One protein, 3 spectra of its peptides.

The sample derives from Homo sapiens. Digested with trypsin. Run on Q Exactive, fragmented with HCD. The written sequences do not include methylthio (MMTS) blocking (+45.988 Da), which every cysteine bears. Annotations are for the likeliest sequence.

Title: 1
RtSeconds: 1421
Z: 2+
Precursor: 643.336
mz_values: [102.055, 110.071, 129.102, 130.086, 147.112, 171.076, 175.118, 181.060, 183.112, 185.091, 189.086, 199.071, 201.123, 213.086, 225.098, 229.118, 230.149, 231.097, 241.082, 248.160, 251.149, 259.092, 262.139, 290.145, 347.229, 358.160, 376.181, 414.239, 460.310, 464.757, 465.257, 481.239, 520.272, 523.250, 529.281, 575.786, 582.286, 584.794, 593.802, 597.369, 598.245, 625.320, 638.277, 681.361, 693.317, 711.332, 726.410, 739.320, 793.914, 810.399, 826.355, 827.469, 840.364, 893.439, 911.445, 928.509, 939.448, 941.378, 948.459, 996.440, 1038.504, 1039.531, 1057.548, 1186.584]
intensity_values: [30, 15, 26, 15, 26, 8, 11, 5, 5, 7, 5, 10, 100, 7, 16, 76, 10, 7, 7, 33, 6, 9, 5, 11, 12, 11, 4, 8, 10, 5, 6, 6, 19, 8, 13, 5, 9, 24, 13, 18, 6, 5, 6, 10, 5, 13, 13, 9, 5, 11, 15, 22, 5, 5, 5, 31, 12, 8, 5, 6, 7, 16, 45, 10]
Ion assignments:
- 102.055: immonium E
- 110.071: immonium H
- 129.102: y1-H2O
- 130.086: y1-NH3
- 147.112: y1
- 201.123: a2
- 213.086: int. ET-H2O
- 229.118: b2
- 230.149: y2-H2O
- 231.097: int. ET
- 241.082: int. EE-H2O
- 248.160: y2
- 251.149: int. HL
- 259.092: int. EE
- 347.229: y3
- 358.160: b3
- 414.239: y7²⁺
- 460.310: y4
- 464.757: y8²⁺
- 481.239: int. TEHL
- 520.272: y9-H2O²⁺
- 529.281: y9²⁺
- 584.794: y10-H2O²⁺
- 593.802: y10²⁺
- 597.369: y5
- 726.410: y6
- 826.355: b7
- 827.469: y7
- 911.445: a8
- 928.509: y8
- 939.448: b8
- 1038.504: b9
- 1039.531: y9-H2O
- 1057.548: y9
- 1186.584: y10
Peptide matches:
- VEETTEHLVTK [0.99]

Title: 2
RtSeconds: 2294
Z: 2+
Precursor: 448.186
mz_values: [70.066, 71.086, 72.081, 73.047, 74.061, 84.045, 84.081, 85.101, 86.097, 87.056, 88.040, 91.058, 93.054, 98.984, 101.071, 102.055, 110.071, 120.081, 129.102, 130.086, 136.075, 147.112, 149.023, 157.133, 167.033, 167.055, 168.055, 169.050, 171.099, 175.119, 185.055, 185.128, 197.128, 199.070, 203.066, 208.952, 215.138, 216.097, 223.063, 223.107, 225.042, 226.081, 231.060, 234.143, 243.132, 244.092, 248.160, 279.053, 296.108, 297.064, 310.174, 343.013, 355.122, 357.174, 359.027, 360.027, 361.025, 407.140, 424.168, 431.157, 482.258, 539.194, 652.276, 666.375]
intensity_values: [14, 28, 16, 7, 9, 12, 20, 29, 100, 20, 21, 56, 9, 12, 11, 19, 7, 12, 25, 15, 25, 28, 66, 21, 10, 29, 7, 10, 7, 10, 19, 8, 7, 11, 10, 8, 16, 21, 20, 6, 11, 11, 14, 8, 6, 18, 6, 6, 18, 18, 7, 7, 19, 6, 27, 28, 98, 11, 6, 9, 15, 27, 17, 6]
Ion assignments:
- 84.045: immonium E-H2O
- 84.081: immonium K-NH3
- 86.097: immonium L/I
- 87.056: a1
- 88.040: immonium D
- 101.071: immonium Q
- 102.055: immonium E
- 129.102: y1-H2O
- 130.086: y1-NH3
- 147.112: y1
- 216.097: a2
- 226.081: b2-H2O
- 244.092: b2
- 296.108: y2
- 357.174: b3
- 407.140: y3-NH3
- 424.168: y3
- 539.194: y4
- 652.276: y5
Peptide matches:
- NELDQCK [0.98]

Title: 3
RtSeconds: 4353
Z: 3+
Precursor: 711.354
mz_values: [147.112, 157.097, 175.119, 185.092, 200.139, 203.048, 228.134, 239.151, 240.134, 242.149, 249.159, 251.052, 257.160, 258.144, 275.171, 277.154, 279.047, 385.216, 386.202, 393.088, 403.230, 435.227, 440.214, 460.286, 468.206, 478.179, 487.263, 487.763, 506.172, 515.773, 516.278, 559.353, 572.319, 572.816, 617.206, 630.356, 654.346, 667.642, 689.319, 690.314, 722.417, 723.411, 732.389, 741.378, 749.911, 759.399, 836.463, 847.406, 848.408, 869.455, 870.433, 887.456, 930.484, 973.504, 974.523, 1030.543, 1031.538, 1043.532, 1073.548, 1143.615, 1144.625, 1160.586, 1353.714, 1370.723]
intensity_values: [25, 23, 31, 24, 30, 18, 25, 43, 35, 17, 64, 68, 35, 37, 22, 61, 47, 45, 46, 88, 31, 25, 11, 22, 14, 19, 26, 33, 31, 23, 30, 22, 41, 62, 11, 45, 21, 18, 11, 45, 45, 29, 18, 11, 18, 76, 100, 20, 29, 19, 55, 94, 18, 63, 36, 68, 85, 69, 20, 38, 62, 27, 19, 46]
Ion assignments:
- 147.112: y1
- 251.052: a2
- 257.160: y2-H2O
- 258.144: y2-NH3
- 275.171: y2
- 279.047: b2
- 385.216: y3-H2O
- 386.202: y3-NH3
- 393.088: b3
- 403.230: y3
- 435.227: y7-H2O²⁺
- 478.179: a4
- 506.172: b4
- 617.206: b5-NH3
- 630.356: y5
- 749.911: y13²⁺
- 759.399: y6
- 870.433: y7-NH3
- 887.456: y7
- 1073.548: y9
- 1160.586: y10
- 1370.723: y12
Peptide matches:
- CENIQKPLSSVQENIQQK [0.99]

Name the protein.
Kinesin-like protein KIF11 (KIF11, P52732).

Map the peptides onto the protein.
NELDQCK (445-451), CENIQKPLSSVQENIQQK (740-757), VEETTEHLVTK (1035-1045).

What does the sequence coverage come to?
Sequence coverage is 3% (36 of 1056 residues).